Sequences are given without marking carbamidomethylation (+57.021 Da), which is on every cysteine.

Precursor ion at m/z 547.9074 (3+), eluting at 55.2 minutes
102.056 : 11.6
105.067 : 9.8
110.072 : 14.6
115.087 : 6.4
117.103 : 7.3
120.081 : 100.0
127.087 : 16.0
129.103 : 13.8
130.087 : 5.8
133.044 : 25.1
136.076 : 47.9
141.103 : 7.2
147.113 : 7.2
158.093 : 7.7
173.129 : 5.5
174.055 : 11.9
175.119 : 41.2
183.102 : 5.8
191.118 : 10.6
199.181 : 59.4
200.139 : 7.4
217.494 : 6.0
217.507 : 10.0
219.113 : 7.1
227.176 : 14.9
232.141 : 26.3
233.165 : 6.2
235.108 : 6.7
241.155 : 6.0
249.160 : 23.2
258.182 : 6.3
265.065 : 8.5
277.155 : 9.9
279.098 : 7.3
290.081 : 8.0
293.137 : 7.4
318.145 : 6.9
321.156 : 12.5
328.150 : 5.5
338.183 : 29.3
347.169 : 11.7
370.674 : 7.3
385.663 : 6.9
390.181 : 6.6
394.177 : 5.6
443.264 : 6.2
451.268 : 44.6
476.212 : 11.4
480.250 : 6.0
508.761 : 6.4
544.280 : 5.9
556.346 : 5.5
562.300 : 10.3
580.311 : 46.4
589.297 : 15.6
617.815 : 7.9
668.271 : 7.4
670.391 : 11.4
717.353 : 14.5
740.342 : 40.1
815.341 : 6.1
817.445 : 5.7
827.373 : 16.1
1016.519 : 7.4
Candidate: M[Oxidation]K[GG]YDFSCELYR (secure)
Modified residues: oxidation on M1 and a diglycine remnant of ubiquitin on K2 | Chemical formula: C71H104N18O23S2 | Monoisotopic mass: 1640.6963 Da | Mass error: +2.5 ppm | Bonds covered: 8 of 10 | Taxon: Homo sapiens | Residues whose order the peaks leave open: M1-K2, Y3-D4
Peak assignments:
* 175.119 = y1
* 338.183 = y2
* 451.268 = y3
* 580.311 = y4
* 740.342 = y5
* 370.674 = y5 2+
* 827.373 = y6
* 390.181 = b2
* 668.271 = b4
* 815.341 = b5
* 158.093 = y1-NH3
* 321.156 = y2-NH3
* 562.300 = y4-H2O
* 235.108 = int FS
* 249.160 = int LY-CO
* 277.155 = int LY
* 279.098 = int YD
* 290.081 = int CE
* 102.056 = imm E
* 120.081 = imm F
* 133.044 = imm C(cam)
* 136.076 = imm Y

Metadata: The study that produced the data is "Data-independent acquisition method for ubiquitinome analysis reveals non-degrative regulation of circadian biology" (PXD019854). The sample is from Homo sapiens. Experimental condition: strain: U2OS; material: cells; treatment: MG132 (proteasome inhibitor); dose: 10 µM; time: 4 h; medium: DMEM with 10% fetal bovine serum; extract: diGly (K-ε-GG) antibody enrichment; fraction: pool P2. The proteins underwent trypsin digestion. Recorded with HCD fragmentation (instrument: Q Exactive).